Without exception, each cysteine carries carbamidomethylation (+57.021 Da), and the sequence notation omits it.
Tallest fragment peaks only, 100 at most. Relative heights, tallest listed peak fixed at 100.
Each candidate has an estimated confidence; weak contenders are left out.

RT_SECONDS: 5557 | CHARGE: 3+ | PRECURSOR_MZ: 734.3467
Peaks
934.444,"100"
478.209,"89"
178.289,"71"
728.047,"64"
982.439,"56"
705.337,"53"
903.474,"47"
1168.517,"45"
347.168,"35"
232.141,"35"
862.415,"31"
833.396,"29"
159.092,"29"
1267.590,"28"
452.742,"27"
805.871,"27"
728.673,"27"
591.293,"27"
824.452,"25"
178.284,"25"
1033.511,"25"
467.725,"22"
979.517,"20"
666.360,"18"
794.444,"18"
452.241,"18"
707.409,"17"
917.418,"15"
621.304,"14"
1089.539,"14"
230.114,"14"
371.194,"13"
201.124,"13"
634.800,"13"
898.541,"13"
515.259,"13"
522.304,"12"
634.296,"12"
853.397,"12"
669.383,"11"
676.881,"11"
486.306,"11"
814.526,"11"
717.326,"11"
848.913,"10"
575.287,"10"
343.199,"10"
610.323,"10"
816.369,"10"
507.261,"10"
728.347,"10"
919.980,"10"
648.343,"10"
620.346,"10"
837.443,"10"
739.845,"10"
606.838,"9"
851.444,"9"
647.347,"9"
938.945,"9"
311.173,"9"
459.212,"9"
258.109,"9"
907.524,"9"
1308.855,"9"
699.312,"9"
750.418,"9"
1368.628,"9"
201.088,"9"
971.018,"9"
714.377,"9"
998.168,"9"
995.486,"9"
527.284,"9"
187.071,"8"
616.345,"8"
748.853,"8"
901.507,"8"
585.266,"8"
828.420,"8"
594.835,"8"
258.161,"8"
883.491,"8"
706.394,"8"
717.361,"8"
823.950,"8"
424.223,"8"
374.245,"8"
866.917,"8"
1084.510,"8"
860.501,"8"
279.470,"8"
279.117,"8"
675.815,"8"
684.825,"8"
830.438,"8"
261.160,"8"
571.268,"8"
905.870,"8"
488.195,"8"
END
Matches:
* KMSDIMFEWVTQNIMN[+0.9840]GR (99%)
Elemental formula: C95H149N25O29S3 | Calculated mass: 2200.0115 Da | Mass error: +3.1 ppm | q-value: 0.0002 | Protein: CDP-diacylglycerol--serine O-phosphatidyltransferase PssA (pssA, P23830) | Protein positions: 178-195 | Species: Escherichia coli | Precursor neutral mass: 2200.018 Da
Assignments:
232.141 → y2
478.209 → y4
591.293 → y5
705.337 → y6
833.396 → y7
934.444 → y8
467.725 → y8(2+)
1033.511 → y9
575.287 → b5
853.397 → b7
982.439 → b8
1168.517 → b9
1267.590 → b10
634.296 → b10(2+)
1368.628 → b11
684.825 → b11(2+)
748.853 → b12(2+)
805.871 → b13(2+)
862.415 → b14(2+)
816.369 → y7-17
917.418 → y8-17
459.212 → y8-17(2+)
675.815 → b11-18(2+)
739.845 → b12-18(2+)
728.347 → prec-18(3+)
728.673 → prec-17(3+)
201.124 → internal-VT
230.114 → internal-TQ
279.117 → internal-MF
515.259 → internal-WVTQ
159.092 → imm W
634.800 → b10(2+) isotope

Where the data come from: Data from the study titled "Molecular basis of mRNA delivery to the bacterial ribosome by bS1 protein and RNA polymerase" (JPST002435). Source organism: Escherichia coli. Sample details: fraction: peptide SEC fraction 8. Cleaved with trypsin. Fragmentation was carried out by HCD, with Orbitrap Fusion Lumos as the instrument.